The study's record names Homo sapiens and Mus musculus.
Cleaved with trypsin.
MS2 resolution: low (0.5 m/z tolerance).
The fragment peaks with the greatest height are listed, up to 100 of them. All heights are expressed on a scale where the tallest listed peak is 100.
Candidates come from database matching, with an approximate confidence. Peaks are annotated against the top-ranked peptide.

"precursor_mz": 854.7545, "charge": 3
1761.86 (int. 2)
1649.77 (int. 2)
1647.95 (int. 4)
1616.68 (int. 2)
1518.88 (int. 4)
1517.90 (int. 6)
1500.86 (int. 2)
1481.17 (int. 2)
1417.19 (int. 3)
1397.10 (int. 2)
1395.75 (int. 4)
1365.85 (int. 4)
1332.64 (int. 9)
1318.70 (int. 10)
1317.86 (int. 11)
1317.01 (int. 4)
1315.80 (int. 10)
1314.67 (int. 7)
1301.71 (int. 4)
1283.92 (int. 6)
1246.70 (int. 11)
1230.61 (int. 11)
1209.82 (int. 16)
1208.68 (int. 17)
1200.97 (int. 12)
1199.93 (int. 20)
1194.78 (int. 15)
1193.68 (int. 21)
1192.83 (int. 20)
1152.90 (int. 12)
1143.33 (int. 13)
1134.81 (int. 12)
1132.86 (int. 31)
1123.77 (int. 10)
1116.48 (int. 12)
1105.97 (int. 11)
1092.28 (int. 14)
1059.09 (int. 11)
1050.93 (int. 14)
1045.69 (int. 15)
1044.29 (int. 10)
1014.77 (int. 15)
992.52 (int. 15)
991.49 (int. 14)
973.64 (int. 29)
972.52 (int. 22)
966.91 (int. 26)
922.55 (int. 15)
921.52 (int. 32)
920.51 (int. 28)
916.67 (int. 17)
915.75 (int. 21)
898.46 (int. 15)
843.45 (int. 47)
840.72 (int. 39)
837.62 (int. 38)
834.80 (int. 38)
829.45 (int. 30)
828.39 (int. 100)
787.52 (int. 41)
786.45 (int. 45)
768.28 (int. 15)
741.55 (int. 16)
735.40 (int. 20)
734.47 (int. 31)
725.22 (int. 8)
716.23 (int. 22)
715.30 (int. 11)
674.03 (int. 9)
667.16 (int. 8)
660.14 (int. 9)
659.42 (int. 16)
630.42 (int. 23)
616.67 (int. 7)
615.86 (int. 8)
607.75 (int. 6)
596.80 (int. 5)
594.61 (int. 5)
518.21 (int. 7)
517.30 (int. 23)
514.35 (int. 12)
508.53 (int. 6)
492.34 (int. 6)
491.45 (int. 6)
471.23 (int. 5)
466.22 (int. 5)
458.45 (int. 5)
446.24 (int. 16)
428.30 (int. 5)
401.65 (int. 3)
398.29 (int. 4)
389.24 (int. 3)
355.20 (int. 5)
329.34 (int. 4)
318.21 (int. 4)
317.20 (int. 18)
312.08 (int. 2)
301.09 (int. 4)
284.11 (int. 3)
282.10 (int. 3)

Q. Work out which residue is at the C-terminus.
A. Lysine (K)

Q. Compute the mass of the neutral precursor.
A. The value is 2561.242 Da, the product of (m/z − 1.00728) and 3.

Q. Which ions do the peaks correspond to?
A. b2-NH3+ = 284.11; b2+ = 301.09; y3+ = 317.20; y4-H2O+ = 428.30; y4+ = 446.24; y8++ = 458.45; y5+ or b4+ = 517.30; y10++ = 615.86; y6+ = 630.42; y11++ = 659.42; b12++ = 667.16; b6-NH3+ or y19-H2O+++ = 715.30; y12++ = 716.23; b7-NH3+ = 828.39; b7-NH3+ isotope = 829.45; y8-NH3+ = 898.46; y8+ = 915.75; y17++ or b16++ = 966.91; b17-H2O++ or y18-H2O++ = 1014.77; b18++ = 1059.09; b19++ = 1123.77; b20-H2O++ = 1143.33; b21++ = 1208.68; y10+ = 1230.61; b12-H2O+ = 1314.67; y11+ = 1317.86; y11+ isotope = 1318.70; b12+ = 1332.64; b14+ = 1647.95; b15+ = 1761.86

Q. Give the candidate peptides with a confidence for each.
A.
#1 WNTDNTLGTEISWENK(+43.01)LAEGLK (confidence 85%)

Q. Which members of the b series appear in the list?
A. b2, b12, b14, b15, b18, b19 and b21.